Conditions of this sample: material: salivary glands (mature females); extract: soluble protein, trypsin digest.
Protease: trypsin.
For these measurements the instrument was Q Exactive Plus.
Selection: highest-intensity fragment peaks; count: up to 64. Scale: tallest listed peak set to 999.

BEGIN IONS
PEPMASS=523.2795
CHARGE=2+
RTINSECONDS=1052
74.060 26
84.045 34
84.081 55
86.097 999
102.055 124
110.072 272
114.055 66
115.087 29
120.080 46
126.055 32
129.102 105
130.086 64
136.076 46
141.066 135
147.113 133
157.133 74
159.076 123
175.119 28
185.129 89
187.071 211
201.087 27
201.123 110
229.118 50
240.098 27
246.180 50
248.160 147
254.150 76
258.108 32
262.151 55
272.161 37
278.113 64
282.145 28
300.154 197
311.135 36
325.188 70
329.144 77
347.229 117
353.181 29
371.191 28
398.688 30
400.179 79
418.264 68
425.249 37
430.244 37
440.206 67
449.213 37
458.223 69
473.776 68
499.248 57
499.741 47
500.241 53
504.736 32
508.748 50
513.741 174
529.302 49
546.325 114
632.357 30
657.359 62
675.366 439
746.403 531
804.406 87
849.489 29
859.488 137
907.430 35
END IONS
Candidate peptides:
1. ADLAEQAVTK [secure, 98%]
PTMs: none
Molecular formula: C44H76N12O17
Precursor error: -0.7 ppm
Matched intensity: 71%
Cleavages seen: 8 of 9
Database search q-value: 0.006
Stretches of unproven order: A1-D2
Peak annotations: 147.11 -> y1, 248.16 -> y2, 347.23 -> y3, 418.26 -> y4, 546.33 -> y5, 675.37 -> y6, 746.40 -> y7, 859.49 -> y8, 430.24 -> y8++, 187.07 -> b2, 300.15 -> b3, 371.19 -> b4, 129.10 -> y1-H2O, 130.09 -> y1-NH3, 529.30 -> y5-NH3, 657.36 -> y6-H2O, 282.15 -> b3-H2O, 353.18 -> b4-H2O, 159.08 -> a2, 272.16 -> a3, 157.13 -> int LA-CO, 185.13 -> int LA, 201.09 -> int AE, 201.12 -> int VT, 229.12 -> int DL, 240.10 -> int EQ-H2O, 258.11 -> int EQ, 311.14 -> int AEQ-H2O, 329.14 -> int AEQ, 400.18 -> int AEQA, 74.06 -> Imm-T, 84.05 -> Imm-E-H2O, 84.08 -> Imm-K-NH3, 86.10 -> Imm-L/I, 102.06 -> Imm-E